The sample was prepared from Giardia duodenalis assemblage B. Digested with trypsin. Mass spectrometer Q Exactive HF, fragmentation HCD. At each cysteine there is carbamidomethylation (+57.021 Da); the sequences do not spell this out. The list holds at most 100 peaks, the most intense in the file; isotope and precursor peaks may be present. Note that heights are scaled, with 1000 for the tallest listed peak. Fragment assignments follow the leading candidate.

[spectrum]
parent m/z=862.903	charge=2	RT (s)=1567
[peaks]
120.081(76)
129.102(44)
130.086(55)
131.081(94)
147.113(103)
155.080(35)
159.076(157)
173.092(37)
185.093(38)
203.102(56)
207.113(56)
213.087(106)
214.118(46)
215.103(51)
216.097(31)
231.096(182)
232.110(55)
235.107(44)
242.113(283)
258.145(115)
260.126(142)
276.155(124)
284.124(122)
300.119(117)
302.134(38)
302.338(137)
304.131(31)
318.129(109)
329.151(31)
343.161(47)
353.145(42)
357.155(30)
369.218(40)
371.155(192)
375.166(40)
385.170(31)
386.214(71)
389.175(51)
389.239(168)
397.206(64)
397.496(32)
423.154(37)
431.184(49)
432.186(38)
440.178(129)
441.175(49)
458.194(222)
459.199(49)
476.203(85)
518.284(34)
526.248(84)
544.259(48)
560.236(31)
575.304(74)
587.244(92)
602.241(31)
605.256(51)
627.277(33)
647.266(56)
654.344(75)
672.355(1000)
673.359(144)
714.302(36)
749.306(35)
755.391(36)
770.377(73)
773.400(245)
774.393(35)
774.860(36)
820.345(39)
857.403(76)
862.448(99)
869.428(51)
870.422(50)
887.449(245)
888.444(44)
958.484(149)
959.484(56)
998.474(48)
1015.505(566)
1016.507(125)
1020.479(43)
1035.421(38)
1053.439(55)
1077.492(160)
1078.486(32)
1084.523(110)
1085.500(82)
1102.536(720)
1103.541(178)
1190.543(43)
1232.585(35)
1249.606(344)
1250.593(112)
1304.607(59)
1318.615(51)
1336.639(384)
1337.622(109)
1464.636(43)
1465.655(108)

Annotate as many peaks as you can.
y1 +K 147.113, y2 +E 276.155, y3 +I 389.239, y4 +E 518.284, y5 +G 575.304, y6 +P 672.355, y7 +T 773.400, y8 +N 887.449, y9 +A 958.484, y10 +G 1015.505, y11 +S 1102.536, y12 +F 1249.606, y13 +S 1336.639, b2 +SA 159.076, b3 +T 260.126, b5 +ES 476.203, b11 1053.439, y1-H2O 129.102, y1-NH3 130.086, y2-H2O 258.145, y6-H2O 654.344, y7-H2O 755.391, y8-H2O 869.428, y10-NH3 998.474, y11-H2O 1084.523, y11-NH3 1085.500, y12-NH3 1232.585, y13-H2O 1318.615, y15-H2O(2+) 774.860, b3-H2O 242.113, b4-H2O 371.155, b5-H2O 458.194, b6-H2O 605.256, b8-H2O 749.306, b9-H2O 820.345, a2 131.081, internal-PG 155.080, internal-AT 173.092, internal-TE-CO 203.102, internal-SF-CO 207.113, internal-TE-H2O 213.087, internal-NT 216.097, internal-TE 231.096, internal-SF 235.107, internal-PGE 284.124, internal-TES-H2O 300.119, internal-ATE 302.134, internal-TES 318.129, internal-TPGE 385.170, internal-PGEI 397.206, internal-PGEIE 526.248, imm F 120.081, b5-H2O+i 459.199, y6+i 673.359, y9+i 959.484, y10+i 1016.507, y11+i 1103.541

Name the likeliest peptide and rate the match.
SATESFSGANTPGEIEK
Confidence: 99%
Other contenders: none found
Likely co-fragmented peptide: CVCNLGYSPGTEPNR (2+), giving y3 386.214, b5 647.266, y7 770.377, y9 1020.479, y10 1077.492